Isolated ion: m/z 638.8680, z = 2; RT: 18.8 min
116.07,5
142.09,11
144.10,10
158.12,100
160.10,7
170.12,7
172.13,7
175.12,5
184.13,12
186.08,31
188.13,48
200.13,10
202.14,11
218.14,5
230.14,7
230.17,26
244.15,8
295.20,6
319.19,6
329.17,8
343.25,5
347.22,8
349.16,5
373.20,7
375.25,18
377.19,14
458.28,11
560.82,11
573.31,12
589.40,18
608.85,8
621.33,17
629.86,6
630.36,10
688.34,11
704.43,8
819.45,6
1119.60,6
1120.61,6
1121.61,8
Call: [+229.1629]-IDDDK[+229.1629]GR [high, 99%]
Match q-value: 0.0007 | From protein: Phosphorylase b kinase regulatory subunit beta (Phkb, Q7TSH2) | Position in protein: 96-102 | Protein's organism: Mus musculus | Order not shown by the fragments: K5-G6
Peak labels:
- 175.12: y1
- 230.17: intact tag
- 343.25: b1
- 458.28: b2
- 573.31: b3
- 589.40: y3
- 629.86: parent-H2O²⁺
- 630.36: parent-NH3²⁺
- 688.34: b4
- 704.43: y4
- 819.45: y5

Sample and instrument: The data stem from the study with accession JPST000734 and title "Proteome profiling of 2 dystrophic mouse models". Sample from Mus musculus. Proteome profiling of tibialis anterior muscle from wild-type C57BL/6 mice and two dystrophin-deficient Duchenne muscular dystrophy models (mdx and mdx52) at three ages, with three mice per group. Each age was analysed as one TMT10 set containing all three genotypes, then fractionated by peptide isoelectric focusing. Sample details: strain: C57BL/6 background; material: tibialis anterior muscle; health: mixed: healthy and Duchenne muscular dystrophy models; multiplexed genotypes: wild type, mdx, mdx52 (3 mice each); fraction: IEF fraction 39. Digestion: trypsin. Fragmentation was carried out by HCD, with Q Exactive as the instrument.